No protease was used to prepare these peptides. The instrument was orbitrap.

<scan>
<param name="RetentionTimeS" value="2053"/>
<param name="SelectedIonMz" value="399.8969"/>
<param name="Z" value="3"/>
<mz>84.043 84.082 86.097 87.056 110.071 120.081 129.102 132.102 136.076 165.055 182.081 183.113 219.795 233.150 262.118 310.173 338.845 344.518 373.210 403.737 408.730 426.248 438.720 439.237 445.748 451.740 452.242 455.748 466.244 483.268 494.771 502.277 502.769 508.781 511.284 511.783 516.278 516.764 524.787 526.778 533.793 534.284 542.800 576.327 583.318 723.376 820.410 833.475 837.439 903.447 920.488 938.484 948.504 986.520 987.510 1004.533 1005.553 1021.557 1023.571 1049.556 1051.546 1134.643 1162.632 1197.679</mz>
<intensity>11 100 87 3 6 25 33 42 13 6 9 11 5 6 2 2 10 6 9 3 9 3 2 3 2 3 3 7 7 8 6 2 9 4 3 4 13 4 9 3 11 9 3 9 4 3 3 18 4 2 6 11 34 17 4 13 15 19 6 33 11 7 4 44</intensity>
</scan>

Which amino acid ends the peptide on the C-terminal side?
L/I, leucine or isoleucine.

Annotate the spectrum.
132.102 -> y1 | 233.150 -> y2 | 576.327 -> b4 | 426.248 -> b6²⁺ | 483.268 -> b7²⁺ | 533.793 -> b8²⁺ | 526.778 -> y8-NH3²⁺ | 833.475 -> b6-H2O | 948.504 -> b7-NH3 | 1049.556 -> b8-NH3 | 524.787 -> b8-H2O²⁺ | 1197.679 -> precursor | 84.043 -> Q-NH3 immonium | 84.082 -> K-NH3 immonium | 86.097 -> L/I immonium | 87.056 -> N immonium | 120.081 -> F immonium | 136.076 -> Y immonium

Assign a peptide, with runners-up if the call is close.
KYRQKFNTL, confident

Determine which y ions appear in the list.
y1 and y2.

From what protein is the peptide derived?
Intersectin-2 (ITSN2, Q9NZM3), residues 247 to 255.

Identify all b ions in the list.
b4, b6, b7 and b8.

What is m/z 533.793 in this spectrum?
The peak at m/z 533.793 is the ion b8²⁺, which here means the first 8 residues (KYRQKFNT), charge 2+.